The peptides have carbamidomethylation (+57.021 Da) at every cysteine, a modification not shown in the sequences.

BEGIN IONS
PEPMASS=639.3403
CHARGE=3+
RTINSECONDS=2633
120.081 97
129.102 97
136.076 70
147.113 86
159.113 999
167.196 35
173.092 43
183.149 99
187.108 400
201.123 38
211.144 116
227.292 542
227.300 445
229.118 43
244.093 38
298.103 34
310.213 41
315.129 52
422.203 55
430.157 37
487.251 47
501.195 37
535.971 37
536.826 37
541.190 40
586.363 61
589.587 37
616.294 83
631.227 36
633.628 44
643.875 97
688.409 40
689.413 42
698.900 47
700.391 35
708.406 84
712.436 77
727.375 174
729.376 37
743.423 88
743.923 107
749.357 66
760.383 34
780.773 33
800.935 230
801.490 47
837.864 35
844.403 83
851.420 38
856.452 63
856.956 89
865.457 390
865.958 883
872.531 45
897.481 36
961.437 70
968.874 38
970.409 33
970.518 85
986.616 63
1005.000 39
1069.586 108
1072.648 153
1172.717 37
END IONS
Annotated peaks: [(129.10, "y1-H2O"), (147.11, "y1"), (159.11, "a2"), (187.11, "b2"), (315.13, "internal DAQ"), (430.16, "internal DAQD"), (536.83, "y10++"), (586.36, "y11++"), (643.88, "y12++"), (688.41, "y6"), (698.90, "y13-H2O++"), (743.42, "y14++"), (743.92, "y14++ 13C"), (800.94, "y15++"), (801.49, "y7"), (856.45, "y16-H2O++"), (856.96, "y16-H2O++ 13C"), (865.46, "y16++"), (872.53, "y8"), (1072.65, "y10")]
Interpretation: SVEDAQDVSLALTQRGVK
Certainty: 99%
Mods: none; Chemical formula: C80H138N24O30; Monoisotopic mass: 1915.0011 Da; Mass error: -1.0 ppm; Cleavages seen: 10 of 17; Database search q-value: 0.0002; Organism: Homo sapiens; Residues the ladder does not order: S1-V2, A5-Q6, S9-L10, T13-V17
Probable co-eluting peptide: GPHVDVSGPDIDIEGPEGK (3+, m/z 639.98): y5 487.25, y6 616.29, y7 729.38, b8 749.36, y8 844.40, b10 961.44

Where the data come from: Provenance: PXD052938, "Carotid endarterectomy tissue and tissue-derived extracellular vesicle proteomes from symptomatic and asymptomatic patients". Organism(s): Homo sapiens. Digested with trypsin. Spectra from Orbitrap Exploris 480, fragmentation method HCD.